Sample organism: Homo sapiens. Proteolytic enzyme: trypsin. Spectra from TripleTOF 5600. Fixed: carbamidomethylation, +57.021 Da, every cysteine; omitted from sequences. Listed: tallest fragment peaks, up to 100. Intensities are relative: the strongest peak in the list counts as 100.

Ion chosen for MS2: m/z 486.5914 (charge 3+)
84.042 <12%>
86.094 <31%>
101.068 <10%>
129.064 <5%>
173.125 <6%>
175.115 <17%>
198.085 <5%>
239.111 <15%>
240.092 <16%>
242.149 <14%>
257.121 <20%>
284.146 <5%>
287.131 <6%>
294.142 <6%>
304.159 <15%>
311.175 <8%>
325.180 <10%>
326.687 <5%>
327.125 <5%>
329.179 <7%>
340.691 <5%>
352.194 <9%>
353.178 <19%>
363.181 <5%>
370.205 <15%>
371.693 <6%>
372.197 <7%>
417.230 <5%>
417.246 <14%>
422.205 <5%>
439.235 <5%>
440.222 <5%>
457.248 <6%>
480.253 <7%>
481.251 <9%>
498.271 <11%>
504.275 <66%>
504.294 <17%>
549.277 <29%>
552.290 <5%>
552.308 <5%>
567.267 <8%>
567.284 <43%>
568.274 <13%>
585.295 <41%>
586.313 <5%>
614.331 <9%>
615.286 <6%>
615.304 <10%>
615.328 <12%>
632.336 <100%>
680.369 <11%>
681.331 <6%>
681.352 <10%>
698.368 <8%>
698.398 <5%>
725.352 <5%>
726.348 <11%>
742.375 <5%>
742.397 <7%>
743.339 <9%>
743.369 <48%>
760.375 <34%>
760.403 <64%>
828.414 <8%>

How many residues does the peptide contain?
Peptide length = 12 residues.

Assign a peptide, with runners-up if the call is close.
QQIQSIQQSIER
Match confidence: 99%

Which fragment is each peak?
m/z 304.159: y2
m/z 417.246: y3
m/z 504.275: y4
m/z 632.336: y5
m/z 760.403: y6
m/z 257.121: b2
m/z 370.205: b3
m/z 498.271: b4
m/z 585.295: b5
m/z 287.131: y2-NH3
m/z 614.331: y5-H2O
m/z 615.304: y5-NH3
m/z 742.375: y6-H2O
m/z 743.369: y6-NH3
m/z 371.693: y6-H2O 2+
m/z 239.111: b2-H2O
m/z 352.194: b3-H2O
m/z 353.178: b3-NH3
m/z 480.253: b4-H2O
m/z 567.284: b5-H2O
m/z 568.274: b5-NH3
m/z 680.369: b6-H2O
m/z 681.352: b6-NH3
m/z 242.149: QI internal
m/z 329.179: IQS internal
m/z 86.094: imm. L/I

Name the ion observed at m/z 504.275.
For m/z 504.275, the assignment is y4: the last 4 residues (SIER), charge 1+.

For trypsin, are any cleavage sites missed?
Zero missed sites.

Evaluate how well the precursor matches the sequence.
Expected m/z 486.5951; deviation -7.6 ppm.

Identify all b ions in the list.
b2, b3, b4 and b5.